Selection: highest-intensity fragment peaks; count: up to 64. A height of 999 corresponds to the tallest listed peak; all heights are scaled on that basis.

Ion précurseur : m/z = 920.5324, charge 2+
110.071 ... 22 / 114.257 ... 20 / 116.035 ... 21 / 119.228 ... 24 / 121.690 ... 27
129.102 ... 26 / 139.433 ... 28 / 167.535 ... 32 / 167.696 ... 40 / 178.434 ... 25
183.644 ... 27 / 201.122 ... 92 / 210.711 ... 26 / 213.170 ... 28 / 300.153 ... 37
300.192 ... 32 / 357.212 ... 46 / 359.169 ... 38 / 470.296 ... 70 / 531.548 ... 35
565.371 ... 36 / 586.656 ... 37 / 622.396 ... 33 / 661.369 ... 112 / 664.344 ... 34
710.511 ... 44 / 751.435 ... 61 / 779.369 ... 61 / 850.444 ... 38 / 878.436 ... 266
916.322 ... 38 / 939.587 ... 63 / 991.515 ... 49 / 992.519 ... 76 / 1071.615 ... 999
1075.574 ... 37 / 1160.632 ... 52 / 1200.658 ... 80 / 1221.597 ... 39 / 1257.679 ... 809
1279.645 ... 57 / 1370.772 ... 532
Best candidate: TVVGILGEPVTLPLEFR [almost certain]
Modifications: none
Formula: C86H142N20O24
Precursor mass error: -0.2 ppm
Share of listed intensity explained: 69%
Cleavages seen: 8 of 16
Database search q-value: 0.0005
Protein match: T-lymphocyte surface antigen Ly-9 (Ly9, Q01965)
Residues: 255-271
Observed mass: 1839.050 Da
Order not shown by the fragments: T1-V2, P9-L12, P13-R17
Annotation: 661.369 is y5; 1071.615 is y9; 1200.658 is y10; 1257.679 is y11; 1370.772 is y12; 201.122 is b2; 300.192 is b3; 357.212 is b4; 470.296 is b5; 565.371 is b6-H2O; 622.396 is b7-H2O; 751.435 is b8-H2O; 300.153 is int LGE

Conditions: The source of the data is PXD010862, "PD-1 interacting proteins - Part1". The sample was prepared from Mus musculus. The sample: material: CD4+ effector T cells; extract: Strep-Tactin affinity purification of PD-1 complexes. The peptides come from proteins digested with trypsin. Instrument: Orbitrap Fusion Lumos. The peak lists were processed by MaxQuant, which moves fragments of known charge to their 1+ m/z.